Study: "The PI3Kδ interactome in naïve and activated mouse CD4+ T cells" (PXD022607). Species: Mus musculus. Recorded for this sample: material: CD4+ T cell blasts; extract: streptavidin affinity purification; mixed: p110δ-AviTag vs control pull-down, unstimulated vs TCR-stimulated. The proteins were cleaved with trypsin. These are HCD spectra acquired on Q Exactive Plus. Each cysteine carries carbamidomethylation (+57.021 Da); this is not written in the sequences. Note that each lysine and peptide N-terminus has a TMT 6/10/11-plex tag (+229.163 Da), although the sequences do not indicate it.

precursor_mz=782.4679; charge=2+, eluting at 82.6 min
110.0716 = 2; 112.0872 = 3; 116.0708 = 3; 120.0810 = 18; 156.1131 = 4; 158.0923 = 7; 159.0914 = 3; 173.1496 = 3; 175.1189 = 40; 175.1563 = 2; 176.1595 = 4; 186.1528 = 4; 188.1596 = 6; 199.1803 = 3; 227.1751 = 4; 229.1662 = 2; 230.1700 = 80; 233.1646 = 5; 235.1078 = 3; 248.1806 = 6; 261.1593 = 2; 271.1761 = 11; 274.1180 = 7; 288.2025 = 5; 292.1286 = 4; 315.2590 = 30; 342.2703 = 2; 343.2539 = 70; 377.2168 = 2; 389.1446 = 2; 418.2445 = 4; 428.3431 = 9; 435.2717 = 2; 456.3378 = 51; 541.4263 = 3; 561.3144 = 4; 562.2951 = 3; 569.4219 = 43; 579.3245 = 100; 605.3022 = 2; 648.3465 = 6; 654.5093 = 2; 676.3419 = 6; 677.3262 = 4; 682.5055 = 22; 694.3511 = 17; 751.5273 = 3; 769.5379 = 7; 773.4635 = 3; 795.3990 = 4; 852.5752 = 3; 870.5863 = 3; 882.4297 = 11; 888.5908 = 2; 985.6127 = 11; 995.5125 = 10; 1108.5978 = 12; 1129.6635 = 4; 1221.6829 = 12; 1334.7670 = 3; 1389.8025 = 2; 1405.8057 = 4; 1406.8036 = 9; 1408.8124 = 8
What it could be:
  LILISTN(+0.98)GSFIR (0.99)
PTMs: deamidation on N7
Elemental formula: C69[13C]4H123N16[15N]O20
Calculated mass: 1562.9235 Da
Precursor error: -1.4 ppm
Explained intensity: 89%
Bonds covered: 10 of 11
Organism: Mus musculus
Measured neutral mass: 1562.921 Da
Peak annotations:
immonium R-NH3: 112.0872
immonium F: 120.0810
y1-NH3: 158.0923
y1: 175.1189
int. IL-CO: 199.1803
int. IL: 227.1751
whole tag: 230.1700
int. FI-CO: 233.1646
int. SF: 235.1078
int. FI: 261.1593
y2-NH3: 271.1761
int. GSF-H2O: 274.1180
y2: 288.2025
int. GSF: 292.1286
a1: 315.2590
b1: 343.2539
y3-NH3: 418.2445
a2: 428.3431
y3: 435.2717
b2: 456.3378
a3: 541.4263
y5-H2O: 561.3144
y5-NH3: 562.2951
b3: 569.4219
y5: 579.3245
a4: 654.5093
y6-H2O: 676.3419
y6-NH3: 677.3262
b4: 682.5055
y6: 694.3511
b5-H2O: 751.5273
b5: 769.5379
precursor-H2O(2+): 773.4635
y7: 795.3990
b6-H2O: 852.5752
b6: 870.5863
y8: 882.4297
b7: 985.6127
y9: 995.5125
y10: 1108.5978
b9: 1129.6635
y11: 1221.6829